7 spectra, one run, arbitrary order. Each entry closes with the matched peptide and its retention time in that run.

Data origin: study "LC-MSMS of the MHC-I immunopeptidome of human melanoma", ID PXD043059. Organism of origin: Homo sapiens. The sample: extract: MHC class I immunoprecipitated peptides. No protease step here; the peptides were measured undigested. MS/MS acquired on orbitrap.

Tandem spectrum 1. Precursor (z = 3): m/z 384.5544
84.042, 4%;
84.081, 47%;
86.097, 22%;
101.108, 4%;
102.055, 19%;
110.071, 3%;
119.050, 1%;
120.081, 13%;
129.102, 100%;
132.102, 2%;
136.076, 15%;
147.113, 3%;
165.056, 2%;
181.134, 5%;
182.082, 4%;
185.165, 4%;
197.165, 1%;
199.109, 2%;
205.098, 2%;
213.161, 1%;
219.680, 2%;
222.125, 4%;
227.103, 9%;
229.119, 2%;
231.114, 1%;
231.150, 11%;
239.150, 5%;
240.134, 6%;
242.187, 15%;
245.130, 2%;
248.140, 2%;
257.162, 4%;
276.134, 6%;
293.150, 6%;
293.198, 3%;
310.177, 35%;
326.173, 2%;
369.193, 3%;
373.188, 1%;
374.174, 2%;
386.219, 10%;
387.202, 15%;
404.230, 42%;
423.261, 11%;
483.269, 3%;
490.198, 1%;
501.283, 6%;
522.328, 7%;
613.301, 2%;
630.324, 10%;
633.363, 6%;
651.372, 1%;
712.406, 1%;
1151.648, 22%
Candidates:
  KQFPEVIKY, firm
Marked peaks: y1 (182.082); y2 (310.177); y3 (423.261); y4 (522.328); y5 (651.372); b2 (257.162); b3 (404.230); b4 (501.283); b5 (630.324); y2-NH3 (293.150); y5-H2O (633.363); b2-H2O (239.150); b2-NH3 (240.134); b3-H2O (386.219); b3-NH3 (387.202); b4-H2O (483.269); b5-NH3 (613.301); a1 (101.108); p (1151.648); internal-VI-CO (185.165); internal-PE-CO (199.109); internal-VI (213.161); internal-PE (227.103); internal-EV (229.119); internal-IK (242.187); internal-FP (245.130); internal-QF-CO (248.140); internal-QF (276.134); internal-PEV (326.173); internal-QFP (373.188); internal-FPE (374.174); K-NH3 immonium (84.081); L/I immonium (86.097); E immonium (102.055); F immonium (120.081); Y immonium (136.076)
RT: 58.1 min

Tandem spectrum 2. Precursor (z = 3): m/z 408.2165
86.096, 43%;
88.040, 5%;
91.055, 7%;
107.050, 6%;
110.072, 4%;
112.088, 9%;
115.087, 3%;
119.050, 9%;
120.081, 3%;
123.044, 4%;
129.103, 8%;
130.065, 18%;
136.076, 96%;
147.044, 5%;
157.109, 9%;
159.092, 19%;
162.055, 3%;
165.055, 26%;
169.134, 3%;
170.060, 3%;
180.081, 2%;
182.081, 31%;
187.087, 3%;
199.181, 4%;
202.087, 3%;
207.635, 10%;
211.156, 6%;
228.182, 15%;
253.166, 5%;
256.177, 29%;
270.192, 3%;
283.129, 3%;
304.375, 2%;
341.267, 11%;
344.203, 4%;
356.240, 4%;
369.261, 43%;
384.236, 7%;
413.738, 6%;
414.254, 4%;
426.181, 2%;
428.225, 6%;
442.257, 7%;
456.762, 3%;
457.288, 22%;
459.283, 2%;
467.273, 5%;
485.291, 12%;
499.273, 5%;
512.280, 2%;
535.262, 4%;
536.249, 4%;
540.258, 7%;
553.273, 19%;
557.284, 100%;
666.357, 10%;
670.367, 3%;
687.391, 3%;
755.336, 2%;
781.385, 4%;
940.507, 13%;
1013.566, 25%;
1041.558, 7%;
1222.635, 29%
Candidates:
  RVWDIRNTY, firm
Marked peaks: y1 (182.081); y2 (283.129); y4 (553.273); y5 (666.357); y6 (781.385); b2 (256.177); b3 (442.257); b4 (557.284); b5 (670.367); b6++ (413.738); b7 (940.507); b8 (1041.558); y4-H2O (535.262); y4-NH3 (536.249); b2-NH3++ (120.081); b4-NH3 (540.258); b8-H2O++ (512.280); a2 (228.182); a8 (1013.566); p (1222.635); internal-IR (270.192); internal-IRN (384.236); L/I immonium (86.096); D immonium (88.040); R-NH3 immonium (112.088); Y immonium (136.076); W immonium (159.092)
RT: 56.7 min

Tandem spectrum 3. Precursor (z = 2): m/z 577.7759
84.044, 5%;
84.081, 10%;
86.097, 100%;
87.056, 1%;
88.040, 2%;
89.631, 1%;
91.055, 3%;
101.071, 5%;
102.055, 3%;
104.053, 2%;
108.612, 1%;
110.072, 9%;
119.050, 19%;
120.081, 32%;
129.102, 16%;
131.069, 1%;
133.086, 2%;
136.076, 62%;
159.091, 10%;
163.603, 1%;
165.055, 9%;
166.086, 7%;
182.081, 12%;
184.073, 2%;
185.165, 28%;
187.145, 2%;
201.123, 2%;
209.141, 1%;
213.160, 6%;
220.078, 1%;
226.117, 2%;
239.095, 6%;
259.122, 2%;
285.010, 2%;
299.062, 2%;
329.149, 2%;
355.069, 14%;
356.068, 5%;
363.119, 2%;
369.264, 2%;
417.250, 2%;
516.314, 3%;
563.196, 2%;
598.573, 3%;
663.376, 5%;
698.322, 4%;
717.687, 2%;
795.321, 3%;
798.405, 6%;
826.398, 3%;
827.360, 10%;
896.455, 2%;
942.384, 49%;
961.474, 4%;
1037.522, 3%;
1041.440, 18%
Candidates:
  IVFCFLCYF, good
Marked peaks: y1 (166.086); y2 (329.149); y6 (795.321); y7 (942.384); b2 (213.160); b7 (826.398); a2 (185.165); a7 (798.405); L/I immonium (86.097); F immonium (120.081); Y immonium (136.076)
RT: 96.3 min

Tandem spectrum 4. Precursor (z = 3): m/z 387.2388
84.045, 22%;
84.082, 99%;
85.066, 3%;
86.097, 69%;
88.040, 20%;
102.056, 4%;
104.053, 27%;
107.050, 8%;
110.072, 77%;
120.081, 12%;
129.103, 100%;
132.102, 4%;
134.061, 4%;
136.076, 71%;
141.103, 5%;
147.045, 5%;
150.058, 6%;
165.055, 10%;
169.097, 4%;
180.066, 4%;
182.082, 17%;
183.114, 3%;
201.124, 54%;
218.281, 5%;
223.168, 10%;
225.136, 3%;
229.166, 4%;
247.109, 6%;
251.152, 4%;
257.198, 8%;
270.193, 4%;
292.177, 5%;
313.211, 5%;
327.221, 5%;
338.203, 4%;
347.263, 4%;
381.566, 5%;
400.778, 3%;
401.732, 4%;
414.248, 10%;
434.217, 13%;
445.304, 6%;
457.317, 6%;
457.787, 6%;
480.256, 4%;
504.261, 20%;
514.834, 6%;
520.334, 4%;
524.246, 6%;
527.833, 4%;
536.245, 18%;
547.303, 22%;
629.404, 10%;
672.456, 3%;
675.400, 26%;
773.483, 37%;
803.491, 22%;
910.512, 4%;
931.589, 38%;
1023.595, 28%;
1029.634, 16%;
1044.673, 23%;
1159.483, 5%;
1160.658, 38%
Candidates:
  DLKKKIRQM, firm
Marked peaks: y1 (150.058); y3 (434.217); y4 (547.303); y5 (675.400); y5++ (338.203); y6 (803.491); y7 (931.589); y8 (1044.673); y7-NH3++ (457.787); a1 (88.040); a2 (201.124); p-NH3+++ (381.566); Q-NH3 immonium (84.045); K-NH3 immonium (84.082); L/I immonium (86.097); M immonium (104.053)
RT: 27.1 min

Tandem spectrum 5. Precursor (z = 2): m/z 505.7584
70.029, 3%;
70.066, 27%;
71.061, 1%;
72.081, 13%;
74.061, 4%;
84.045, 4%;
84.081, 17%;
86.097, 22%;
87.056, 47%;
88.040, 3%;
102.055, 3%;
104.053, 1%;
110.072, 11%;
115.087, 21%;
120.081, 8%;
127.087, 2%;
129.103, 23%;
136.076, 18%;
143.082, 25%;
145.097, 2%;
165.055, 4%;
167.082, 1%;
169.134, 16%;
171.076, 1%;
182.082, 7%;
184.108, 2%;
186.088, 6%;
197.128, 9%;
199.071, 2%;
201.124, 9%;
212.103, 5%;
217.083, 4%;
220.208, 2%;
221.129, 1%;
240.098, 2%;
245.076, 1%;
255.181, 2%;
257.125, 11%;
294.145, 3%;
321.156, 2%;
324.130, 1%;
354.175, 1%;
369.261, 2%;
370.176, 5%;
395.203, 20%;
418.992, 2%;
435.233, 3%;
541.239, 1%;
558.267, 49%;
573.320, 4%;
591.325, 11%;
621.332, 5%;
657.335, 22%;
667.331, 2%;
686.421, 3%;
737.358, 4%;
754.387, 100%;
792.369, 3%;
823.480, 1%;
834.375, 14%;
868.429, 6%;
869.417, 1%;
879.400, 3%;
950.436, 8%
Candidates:
  AANPVYGRY, firm
Marked peaks: y1 (182.082); y3 (395.203); y4 (558.267); y5 (657.335); y6 (754.387); y7 (868.429); b2 (143.082); b3 (257.125); b4 (354.175); y2-NH3 (321.156); y4-NH3 (541.239); y6-NH3 (737.358); b3-NH3 (240.098); b5-H2O (435.233); a2 (115.087); internal-PV-CO (169.134); internal-NP-CO (184.108); internal-AN (186.088); internal-PV (197.128); internal-NP (212.103); P immonium (70.066); V immonium (72.081); N immonium (87.056); Y immonium (136.076)
RT: 45.7 min

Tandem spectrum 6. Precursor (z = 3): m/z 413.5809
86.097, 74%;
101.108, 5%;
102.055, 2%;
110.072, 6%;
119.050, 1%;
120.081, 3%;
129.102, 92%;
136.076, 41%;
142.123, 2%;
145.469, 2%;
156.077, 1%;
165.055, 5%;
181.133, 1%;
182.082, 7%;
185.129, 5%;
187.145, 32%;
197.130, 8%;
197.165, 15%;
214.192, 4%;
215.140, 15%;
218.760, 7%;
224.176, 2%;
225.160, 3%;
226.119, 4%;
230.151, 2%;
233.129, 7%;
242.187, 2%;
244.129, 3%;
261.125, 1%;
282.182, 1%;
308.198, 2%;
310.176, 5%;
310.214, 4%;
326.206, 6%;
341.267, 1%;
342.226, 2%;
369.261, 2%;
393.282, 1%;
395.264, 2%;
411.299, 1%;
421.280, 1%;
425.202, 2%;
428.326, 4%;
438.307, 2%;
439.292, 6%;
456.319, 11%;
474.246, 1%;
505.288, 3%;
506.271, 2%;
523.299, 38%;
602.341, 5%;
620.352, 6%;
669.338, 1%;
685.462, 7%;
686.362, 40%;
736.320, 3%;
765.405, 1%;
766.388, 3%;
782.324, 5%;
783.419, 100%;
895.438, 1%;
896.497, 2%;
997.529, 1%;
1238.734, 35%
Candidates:
  KITIPYGRKY, firm
Marked peaks: y1 (182.082); y2 (310.176); y4 (523.299); y5 (686.362); y6 (783.419); y7 (896.497); b2 (242.187); b4 (456.319); y4-H2O (505.288); y4-NH3 (506.271); y5-NH3 (669.338); y6-NH3 (766.388); b2-H2O (224.176); b2-NH3 (225.160); b3-NH3 (326.206); b4-H2O (438.307); b4-NH3 (439.292); a1 (101.108); a2 (214.192); a4 (428.326); p (1238.734); internal-IT-CO (187.145); internal-IT-H2O (197.130); internal-IT (215.140); internal-PY-CO (233.129); internal-PY (261.125); internal-GRK (342.226); internal-PYGR (474.246); internal-PYGRK (602.341); L/I immonium (86.097); Y immonium (136.076)
RT: 47.0 min

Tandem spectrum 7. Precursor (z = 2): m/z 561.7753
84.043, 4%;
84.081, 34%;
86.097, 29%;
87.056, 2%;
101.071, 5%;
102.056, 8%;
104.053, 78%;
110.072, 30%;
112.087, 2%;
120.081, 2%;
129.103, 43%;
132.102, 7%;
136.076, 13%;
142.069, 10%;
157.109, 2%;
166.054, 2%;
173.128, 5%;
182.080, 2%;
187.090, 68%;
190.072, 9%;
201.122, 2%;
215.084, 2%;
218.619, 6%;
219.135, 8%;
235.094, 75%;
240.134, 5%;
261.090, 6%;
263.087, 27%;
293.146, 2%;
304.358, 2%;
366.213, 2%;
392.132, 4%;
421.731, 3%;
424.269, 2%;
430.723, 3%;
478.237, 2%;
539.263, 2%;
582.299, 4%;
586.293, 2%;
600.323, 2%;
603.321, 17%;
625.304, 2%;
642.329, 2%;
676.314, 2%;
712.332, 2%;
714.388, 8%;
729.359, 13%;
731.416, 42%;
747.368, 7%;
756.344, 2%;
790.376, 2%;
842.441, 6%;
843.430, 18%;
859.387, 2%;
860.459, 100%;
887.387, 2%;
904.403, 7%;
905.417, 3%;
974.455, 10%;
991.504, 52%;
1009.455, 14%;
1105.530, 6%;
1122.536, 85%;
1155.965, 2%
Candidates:
  MMEKRNNSL, firm
Marked peaks: y1 (132.102); y2 (219.135); y5 (603.321); y6 (731.416); y6++ (366.213); y7 (860.459); y8 (991.504); b2 (263.087); b3 (392.132); b6 (790.376); b7 (904.403); y2-H2O (201.122); y5-NH3 (586.293); y6-NH3 (714.388); y7-H2O (842.441); y7-NH3 (843.430); y7-H2O++ (421.731); b7-NH3 (887.387); a2 (235.094); p (1122.536); internal-ME (261.090); E-H2O immonium (84.043); K-NH3 immonium (84.081); L/I immonium (86.097); N immonium (87.056); E immonium (102.056); M immonium (104.053); R-NH3 immonium (112.087)
RT: 25.1 min